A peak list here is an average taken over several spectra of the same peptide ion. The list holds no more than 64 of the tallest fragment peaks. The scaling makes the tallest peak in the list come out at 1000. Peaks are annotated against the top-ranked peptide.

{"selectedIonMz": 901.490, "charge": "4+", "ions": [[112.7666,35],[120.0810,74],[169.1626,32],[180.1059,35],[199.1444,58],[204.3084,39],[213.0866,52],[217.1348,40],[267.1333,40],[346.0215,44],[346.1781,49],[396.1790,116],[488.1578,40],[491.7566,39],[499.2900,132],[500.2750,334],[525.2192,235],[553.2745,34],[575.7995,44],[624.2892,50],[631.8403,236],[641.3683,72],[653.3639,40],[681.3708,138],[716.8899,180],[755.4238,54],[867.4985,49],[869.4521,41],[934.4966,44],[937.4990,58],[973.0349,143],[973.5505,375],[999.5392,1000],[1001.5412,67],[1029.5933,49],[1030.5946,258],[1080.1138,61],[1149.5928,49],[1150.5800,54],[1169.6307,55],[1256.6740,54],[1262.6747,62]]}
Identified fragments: imm. F 120.0810, b2+ 199.1444, int PD 213.0866, y10-NH3++ 491.7566, b5+ 499.2900, y10++ 500.2750, y7+ 641.3683, y8+ 755.4238, b9+ 937.4990, y10+ 999.5392, b11+ 1149.5928, b11+ iso1 1150.5800, y12+ 1169.6307, y13+ 1256.6740, b12+ 1262.6747
Peptide call: VVSVNPQVNPDIVAMIGASAALSLSGIPFNGPIGAAR (confidence 0.90)
Mods: none; Elemental formula: C160H264N44O48S; Monoisotopic mass: 3601.9290 Da; Backbone bonds with an ion: 10 of 36; Taxon: Escherichia coli; Order not shown by the fragments: S3-N5, P6-N9, P10-D11, V13-L24, G26-I27, P28-F29, G31-R37

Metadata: Sampled organism(s): Escherichia coli. Acquired with HCD fragmentation.